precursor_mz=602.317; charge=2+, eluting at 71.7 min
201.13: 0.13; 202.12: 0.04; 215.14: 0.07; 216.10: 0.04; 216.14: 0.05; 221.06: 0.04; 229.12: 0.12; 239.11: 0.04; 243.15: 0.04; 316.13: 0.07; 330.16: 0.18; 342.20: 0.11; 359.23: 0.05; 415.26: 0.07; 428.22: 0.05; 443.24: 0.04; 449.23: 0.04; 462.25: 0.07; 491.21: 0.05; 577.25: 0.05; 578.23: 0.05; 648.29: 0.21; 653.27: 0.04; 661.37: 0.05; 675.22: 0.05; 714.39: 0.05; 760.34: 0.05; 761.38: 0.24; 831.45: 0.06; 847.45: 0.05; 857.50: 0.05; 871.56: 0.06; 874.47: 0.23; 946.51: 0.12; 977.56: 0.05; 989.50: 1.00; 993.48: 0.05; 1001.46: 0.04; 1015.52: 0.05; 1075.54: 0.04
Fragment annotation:
215.14: b2
229.12: int(ID)
316.13: y5-NH3(2+)
330.16: b3
415.26: a4
443.24: b4
648.29: y5
761.38: y6
874.47: y7
989.50: y8
Interpretation: TIDLLADWEK 90%
Mods: none | Molecular formula: C55H86N12O18 | Monoisotopic mass: 1202.6183 Da | Matched intensity: 57% | Order not fixed by the main ion series: T1-I2, A6-K10

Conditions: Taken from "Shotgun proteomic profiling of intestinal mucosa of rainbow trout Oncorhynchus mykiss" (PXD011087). Source organism: Oncorhynchus mykiss. Sample details: material: posterior intestinal mucosa; treatment: mock exposure (sterile tryptic soya broth); time: 3 days post exposure; extract: FASP tryptic digest. Proteolytic enzyme: trypsin. Measured on TripleTOF 5600.